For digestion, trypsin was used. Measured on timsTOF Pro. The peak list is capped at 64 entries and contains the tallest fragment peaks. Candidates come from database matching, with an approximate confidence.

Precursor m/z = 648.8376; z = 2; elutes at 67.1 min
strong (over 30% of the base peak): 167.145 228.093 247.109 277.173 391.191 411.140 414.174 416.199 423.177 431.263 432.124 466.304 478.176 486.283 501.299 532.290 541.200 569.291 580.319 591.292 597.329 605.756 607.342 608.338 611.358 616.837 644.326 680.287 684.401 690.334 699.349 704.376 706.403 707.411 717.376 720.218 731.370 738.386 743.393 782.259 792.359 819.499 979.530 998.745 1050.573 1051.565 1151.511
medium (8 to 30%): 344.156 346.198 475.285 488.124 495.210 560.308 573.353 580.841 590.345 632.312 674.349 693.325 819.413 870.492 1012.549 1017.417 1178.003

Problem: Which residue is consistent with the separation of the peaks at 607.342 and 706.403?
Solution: Peak-to-peak difference 99.061; matches valine (V), residue mass 99.068.

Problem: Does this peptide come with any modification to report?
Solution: Yes, this peptide has oxidation on M1 and carbamidomethylation on C4.

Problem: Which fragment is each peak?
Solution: 607.342 is y(5) | 706.403 is y(6) | 819.499 is y(7) | 979.530 is y(8) | 1050.573 is y(9) | 247.109 is b(2) | 478.176 is b(4) | 690.334 is b(6) | 616.837 is p-CH4SO++

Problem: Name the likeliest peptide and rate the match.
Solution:
1. M(ox)VAC(cam)IVLFEAK 99%

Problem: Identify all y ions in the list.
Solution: y5, y6, y7, y8 and y9.